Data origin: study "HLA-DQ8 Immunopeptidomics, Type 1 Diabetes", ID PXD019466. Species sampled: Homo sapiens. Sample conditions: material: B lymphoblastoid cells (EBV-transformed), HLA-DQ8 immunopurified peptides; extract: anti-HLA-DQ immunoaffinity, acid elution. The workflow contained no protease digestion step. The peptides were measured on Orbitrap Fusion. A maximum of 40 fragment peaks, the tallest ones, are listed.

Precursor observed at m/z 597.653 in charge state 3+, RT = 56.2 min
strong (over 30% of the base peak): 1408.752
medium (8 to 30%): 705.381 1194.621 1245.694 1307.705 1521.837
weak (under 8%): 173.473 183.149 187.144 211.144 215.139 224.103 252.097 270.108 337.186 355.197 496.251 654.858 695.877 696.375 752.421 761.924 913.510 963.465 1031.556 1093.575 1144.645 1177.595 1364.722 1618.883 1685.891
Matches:
1) DGPITITIVNRDGTRY 90%
Elemental formula: C77H127N23O26
Intensity explained: 78%
Backbone bonds with an ion: 7 of 15
Protein: CD44 antigen (CD44, P16070)
Taxon: Homo sapiens
Observed mass: 1789.937 Da
Order not fixed by the main ion series: D1-G2, I8-D12, G13-Y16
Assigned peaks: y12 (1408.752), y11 (1307.705), y10 (1194.621), y13 (1521.837), PI-CO internal (183.149), y4 (496.251), y14 (1618.883), b3 (270.108), y9 (1093.575), y10-NH3 (1177.595), IT-CO internal (187.144), b3-H2O (252.097), y8-NH3 (963.465), PI internal (211.144), y13-H2O++ (752.421), y12-H2O++ (695.877), IT internal (215.139)